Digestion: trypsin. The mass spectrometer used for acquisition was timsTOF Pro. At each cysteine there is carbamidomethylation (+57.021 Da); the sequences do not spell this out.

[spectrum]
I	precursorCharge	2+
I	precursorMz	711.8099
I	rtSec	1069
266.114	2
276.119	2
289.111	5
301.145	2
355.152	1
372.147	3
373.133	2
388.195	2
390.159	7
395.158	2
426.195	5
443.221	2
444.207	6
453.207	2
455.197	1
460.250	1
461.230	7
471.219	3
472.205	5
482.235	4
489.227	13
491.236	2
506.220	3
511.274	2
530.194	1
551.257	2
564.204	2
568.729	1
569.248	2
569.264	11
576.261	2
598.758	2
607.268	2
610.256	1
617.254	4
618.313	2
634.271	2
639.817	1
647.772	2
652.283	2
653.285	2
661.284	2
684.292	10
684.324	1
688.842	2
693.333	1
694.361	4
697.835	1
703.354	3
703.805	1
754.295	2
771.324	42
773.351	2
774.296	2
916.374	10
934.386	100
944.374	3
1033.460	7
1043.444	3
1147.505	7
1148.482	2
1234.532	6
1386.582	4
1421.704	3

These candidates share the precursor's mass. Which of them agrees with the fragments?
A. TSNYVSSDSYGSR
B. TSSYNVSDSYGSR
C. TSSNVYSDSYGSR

TSSNVYSDSYGSR, labeled C. How many b and y ions match? 7 for A, 9 for B and 13 for C.

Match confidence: high
Labelled peaks:
y8: 934.386
y7: 771.324
b5: 489.227
y5: 569.264
y8-H2O: 916.374
y6: 684.292
y9: 1033.460
y10: 1147.505
b4: 390.159
y11: 1234.532
SSN internal: 289.111
b5-NH3: 472.205
y4: 482.235
b4-H2O: 372.147
b5-H2O: 471.219
y12^2+: 661.284
b6-H2O: 634.271
y5-H2O: 551.257
y7-NH3: 754.295
b6: 652.283
SYGS internal: 395.158
b4-NH3: 373.133
b3: 276.119